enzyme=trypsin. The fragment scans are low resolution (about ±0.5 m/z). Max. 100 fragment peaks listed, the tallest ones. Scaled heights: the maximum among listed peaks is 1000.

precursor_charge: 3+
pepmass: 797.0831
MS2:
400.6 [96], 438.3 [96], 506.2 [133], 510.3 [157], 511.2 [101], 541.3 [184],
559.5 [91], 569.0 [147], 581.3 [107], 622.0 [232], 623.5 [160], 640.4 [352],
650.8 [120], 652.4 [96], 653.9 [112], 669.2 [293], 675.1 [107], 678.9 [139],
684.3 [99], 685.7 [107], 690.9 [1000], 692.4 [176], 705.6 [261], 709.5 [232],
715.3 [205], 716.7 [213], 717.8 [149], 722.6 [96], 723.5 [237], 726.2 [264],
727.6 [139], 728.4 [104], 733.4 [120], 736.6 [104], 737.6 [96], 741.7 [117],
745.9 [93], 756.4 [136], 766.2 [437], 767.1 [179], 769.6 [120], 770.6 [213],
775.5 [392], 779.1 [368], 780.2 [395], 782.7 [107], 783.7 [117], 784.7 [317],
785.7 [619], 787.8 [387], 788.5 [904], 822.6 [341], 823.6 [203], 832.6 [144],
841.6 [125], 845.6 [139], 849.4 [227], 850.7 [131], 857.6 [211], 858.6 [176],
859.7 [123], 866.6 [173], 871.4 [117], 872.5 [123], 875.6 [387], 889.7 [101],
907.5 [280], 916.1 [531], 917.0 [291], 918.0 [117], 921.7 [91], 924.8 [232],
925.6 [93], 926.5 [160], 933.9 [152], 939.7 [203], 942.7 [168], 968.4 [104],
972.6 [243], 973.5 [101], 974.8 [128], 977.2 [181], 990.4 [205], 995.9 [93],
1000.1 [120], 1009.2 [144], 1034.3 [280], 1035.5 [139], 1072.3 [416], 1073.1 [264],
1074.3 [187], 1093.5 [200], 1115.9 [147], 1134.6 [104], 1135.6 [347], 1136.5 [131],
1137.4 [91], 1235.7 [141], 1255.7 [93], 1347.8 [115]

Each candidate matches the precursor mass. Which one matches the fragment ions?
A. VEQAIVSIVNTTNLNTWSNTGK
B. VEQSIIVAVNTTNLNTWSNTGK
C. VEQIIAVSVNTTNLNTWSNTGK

Selected: A, VEQAIVSIVNTTNLNTWSNTGK. Matches among the b and y ions: 16 for A, 14 for B and 12 for C.

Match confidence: secure
Matched peaks: y5 at 506.2 | y6 at 692.4 | y8 at 907.5 | y10 at 1134.6 | y11 at 1235.7 | y13 2+ at 726.2 | y14 2+ at 775.5 | y16 2+ at 875.6 | b5 at 541.3 | b6 at 640.4 | b12 at 1255.7 | b16 2+ at 849.4 | b17 2+ at 942.7 | b20 2+ at 1093.5